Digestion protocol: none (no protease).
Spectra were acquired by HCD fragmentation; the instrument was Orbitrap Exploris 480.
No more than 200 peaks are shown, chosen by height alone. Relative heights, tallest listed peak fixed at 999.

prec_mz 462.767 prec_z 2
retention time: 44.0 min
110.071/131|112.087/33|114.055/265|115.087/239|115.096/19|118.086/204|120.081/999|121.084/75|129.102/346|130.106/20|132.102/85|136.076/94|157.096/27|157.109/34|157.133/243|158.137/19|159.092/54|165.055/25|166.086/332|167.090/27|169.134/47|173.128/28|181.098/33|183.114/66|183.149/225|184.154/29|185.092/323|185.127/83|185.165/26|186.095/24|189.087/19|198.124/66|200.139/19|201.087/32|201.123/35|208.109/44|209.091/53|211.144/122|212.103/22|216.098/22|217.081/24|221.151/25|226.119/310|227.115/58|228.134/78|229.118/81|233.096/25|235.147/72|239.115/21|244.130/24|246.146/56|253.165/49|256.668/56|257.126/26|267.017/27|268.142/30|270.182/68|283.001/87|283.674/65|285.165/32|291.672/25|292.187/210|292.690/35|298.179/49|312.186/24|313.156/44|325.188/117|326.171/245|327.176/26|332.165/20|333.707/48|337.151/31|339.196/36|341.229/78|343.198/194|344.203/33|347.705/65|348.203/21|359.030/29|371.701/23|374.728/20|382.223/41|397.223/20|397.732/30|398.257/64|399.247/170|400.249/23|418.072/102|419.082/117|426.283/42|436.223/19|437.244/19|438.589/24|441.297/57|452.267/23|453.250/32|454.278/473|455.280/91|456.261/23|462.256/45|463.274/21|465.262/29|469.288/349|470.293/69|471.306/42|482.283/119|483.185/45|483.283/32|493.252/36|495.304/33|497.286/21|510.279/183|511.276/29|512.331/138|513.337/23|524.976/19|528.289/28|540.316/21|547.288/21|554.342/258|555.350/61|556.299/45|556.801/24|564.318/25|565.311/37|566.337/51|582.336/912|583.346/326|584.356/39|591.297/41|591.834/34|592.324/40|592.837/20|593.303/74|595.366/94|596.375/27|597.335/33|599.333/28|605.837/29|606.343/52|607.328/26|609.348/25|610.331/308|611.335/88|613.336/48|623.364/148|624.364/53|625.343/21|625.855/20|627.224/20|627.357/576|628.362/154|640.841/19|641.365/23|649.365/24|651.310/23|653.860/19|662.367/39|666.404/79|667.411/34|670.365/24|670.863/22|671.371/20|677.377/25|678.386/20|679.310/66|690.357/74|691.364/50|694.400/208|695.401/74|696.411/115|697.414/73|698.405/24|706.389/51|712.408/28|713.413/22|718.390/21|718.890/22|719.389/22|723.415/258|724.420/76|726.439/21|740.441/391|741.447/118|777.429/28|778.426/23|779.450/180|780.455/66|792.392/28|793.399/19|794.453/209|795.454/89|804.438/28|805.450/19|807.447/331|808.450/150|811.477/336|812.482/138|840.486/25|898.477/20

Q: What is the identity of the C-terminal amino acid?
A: V = valine.

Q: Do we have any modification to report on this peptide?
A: Yes, list acetylation on the N-terminus.

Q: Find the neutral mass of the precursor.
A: Evaluating 2 × (m/z − 1.00728) gives 923.519 Da.

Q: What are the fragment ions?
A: 118.086: y1 +V | 246.146: y2 +Q | 343.198: y3 +P | 627.357: y5 +RQ | 740.441: y6 +L | 811.477: y7 +A | 114.055: b1 +(ac)-A | 185.092: b2 +A | 298.179: b3 +L | 454.278: b4 +R | 582.336: b5 +Q | 291.672: b5++ | 807.447: b7 +PQ | 228.134: y2-H2O | 229.118: y2-NH3 | 325.188: y3-H2O | 326.171: y3-NH3 | 610.331: y5-NH3 | 723.415: y6-NH3 | 794.453: y7-NH3 | 397.732: y7-NH3++ | 565.311: b5-NH3 | 662.367: b6-NH3 | 157.096: a2 | 270.182: a3 | 426.283: a4 | 554.342: a5 | 779.450: a7 | 341.229: int(ALR) | 382.223: int(RQP) | 469.288: int(ALRQ) | 495.304: int(LRQP) | 510.279: int(RQPQ) | 112.087: imm R-NH3 | 186.095: b2 13C | 327.176: y3-NH3 13C | 344.203: y3 13C | 455.280: b4 13C | 470.293: int(ALRQ) 13C | 555.350: a5 13C | 611.335: y5-NH3 13C | 628.362: y5 13C | 724.420: y6-NH3 13C | 741.447: y6 13C | 780.455: a7 13C | 795.454: y7-NH3 13C | 808.450: b7 13C | 812.482: y7 13C

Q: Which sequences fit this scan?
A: {"(ac)-AALRQPQV": "99%"}

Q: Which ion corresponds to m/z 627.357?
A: The annotation at m/z 627.357 is y5, which stands for the last 5 residues (RQPQV), charge 1+.

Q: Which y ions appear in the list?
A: y1, y2, y3, y5, y6 and y7.

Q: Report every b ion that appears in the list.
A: b1, b2, b3, b4, b5 and b7.